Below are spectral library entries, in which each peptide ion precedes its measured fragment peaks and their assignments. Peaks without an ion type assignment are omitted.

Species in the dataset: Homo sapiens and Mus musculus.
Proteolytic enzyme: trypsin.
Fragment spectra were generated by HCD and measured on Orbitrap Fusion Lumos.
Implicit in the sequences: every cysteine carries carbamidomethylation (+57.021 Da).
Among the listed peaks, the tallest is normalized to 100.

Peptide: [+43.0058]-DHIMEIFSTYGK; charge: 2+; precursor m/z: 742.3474
147.11 5 y_1
186.12 4 y_2-H2O
204.13 21 y_2
223.16 6 internal-HI-CO
251.15 6 internal-HI
268.10 5 a_2
278.09 6 b_2-H2O
296.10 100 b_2
367.20 18 y_3
374.18 4 internal-IME
381.19 11 a_3
391.17 4 b_3-H2O
409.18 40 b_3
468.25 11 y_4
540.22 11 b_4
555.28 16 y_5
663.33 24 y_11^2
669.27 23 b_5
702.35 21 y_6
733.34 11 parent-H2O^2
733.84 14 parent-NH3^2
782.35 19 b_6
815.43 17 y_7
929.42 8 b_7
944.47 27 y_8
998.44 4 b_8-H2O
1057.50 4 y_9-H2O
1075.51 96 y_9
1099.49 4 b_9-H2O
1188.60 36 y_10
Certainty: good, 85%

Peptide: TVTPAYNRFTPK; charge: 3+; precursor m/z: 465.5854
147.11 6 y_1
171.11 6 internal-TP-CO
173.13 100 a_2
199.11 5 internal-TP
201.12 31 b_2
226.16 5 y_2-H2O
244.17 26 y_2
365.20 5 y_9^3
498.77 6 y_8^2
538.29 9 y_9-H2O^2
547.29 59 y_9^2
588.81 9 y_10-H2O^2
597.82 40 y_10^2
762.43 5 y_6
925.49 13 y_7
996.53 18 y_8
1093.58 5 y_9
Certainty: firm, 99%

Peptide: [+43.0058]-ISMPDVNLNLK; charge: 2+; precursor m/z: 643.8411
147.11 2 y_1
157.10 8 b_1
213.09 3 internal-PD
216.13 2 a_2
226.12 14 b_2-H2O
244.13 28 b_2
260.20 2 y_2
312.16 2 internal-PDV
357.16 7 b_3-H2O
374.24 4 y_3
426.20 3 internal-PDVN
456.76 24 y_8^2
487.32 3 y_4
522.28 4 y_9^2
539.28 4 internal-PDVNL
601.37 5 y_5
653.32 3 internal-PDVNLN
700.44 8 y_6
815.46 6 y_7
895.49 5 y_8-NH3
912.51 100 y_8
1043.55 5 y_9
1130.59 21 y_10
Certainty: good, 85%